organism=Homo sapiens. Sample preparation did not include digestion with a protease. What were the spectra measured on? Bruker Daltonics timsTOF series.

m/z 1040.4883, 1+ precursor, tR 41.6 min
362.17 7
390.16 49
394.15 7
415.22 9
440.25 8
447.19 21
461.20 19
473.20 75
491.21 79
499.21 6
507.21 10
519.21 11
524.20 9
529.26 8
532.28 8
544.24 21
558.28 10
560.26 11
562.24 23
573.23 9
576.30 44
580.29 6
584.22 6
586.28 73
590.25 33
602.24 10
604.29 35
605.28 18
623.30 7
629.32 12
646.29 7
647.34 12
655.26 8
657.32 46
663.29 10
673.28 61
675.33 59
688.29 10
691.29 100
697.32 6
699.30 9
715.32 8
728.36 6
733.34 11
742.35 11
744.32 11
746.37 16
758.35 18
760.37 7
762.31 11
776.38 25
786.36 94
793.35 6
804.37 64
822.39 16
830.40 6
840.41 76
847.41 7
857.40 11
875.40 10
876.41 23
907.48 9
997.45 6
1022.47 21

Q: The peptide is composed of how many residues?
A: It contains 9 residues.

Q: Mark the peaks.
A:
y5 580.29
y7 840.41
b4 461.20
b5 590.25
b6 691.29
b7 804.37
b8 875.40
y7-H2O 822.39
b6-H2O 673.28
b7-H2O 786.36
b8-H2O 857.40
a5 562.24
a6 663.29
a7 776.38
a8 847.41
prec-H2O 1022.47
int EPY 390.16
int YET 394.15
int ETIA 415.22
int PYET 491.21
int EPYE 519.21
int PYETI 604.29
int PYETIA 675.33

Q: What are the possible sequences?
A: AEPYETIAF, probability 0.99

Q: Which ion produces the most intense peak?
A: The peak at m/z 691.29 belongs to b6, i.e. the first 6 residues (AEPYET), charge 1+.

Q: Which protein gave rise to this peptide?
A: Splicing factor 3A subunit 2 (SF3A2, Q15428), residues 173 to 181.

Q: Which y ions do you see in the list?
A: y5 and y7.

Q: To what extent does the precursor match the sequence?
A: Theory gives m/z 1040.4935; the error is then -5.0 ppm.